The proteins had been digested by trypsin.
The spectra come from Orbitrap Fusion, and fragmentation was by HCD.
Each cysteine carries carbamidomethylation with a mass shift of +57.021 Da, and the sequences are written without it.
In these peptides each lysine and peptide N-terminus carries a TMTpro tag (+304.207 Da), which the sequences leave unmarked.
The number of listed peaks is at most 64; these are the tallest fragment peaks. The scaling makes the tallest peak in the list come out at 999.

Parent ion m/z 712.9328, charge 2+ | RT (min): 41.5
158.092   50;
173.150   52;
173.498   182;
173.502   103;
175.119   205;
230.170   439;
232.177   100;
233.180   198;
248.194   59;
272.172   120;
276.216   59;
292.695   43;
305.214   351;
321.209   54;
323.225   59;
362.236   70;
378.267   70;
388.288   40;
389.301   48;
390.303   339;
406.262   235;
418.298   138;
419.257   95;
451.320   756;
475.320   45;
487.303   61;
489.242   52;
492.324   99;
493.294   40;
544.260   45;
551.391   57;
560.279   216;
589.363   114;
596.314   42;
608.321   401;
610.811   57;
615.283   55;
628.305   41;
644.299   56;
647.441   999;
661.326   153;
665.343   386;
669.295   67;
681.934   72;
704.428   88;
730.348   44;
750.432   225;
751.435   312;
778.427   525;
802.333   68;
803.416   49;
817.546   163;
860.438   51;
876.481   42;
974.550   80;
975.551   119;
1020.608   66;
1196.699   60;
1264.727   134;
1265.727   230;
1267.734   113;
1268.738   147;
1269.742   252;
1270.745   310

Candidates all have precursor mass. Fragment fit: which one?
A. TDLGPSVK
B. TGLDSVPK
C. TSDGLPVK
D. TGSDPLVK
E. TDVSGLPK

C

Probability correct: 0.95
Identified fragments:
y(1): 451.32
y(3): 647.44
y(5): 817.55
b(1): 406.26
b(2): 493.29
b(3): 608.32
b(4): 665.34
b(5): 778.43
b(7): 974.55
a(1): 378.27
a(5): 750.43
whole tag: 305.21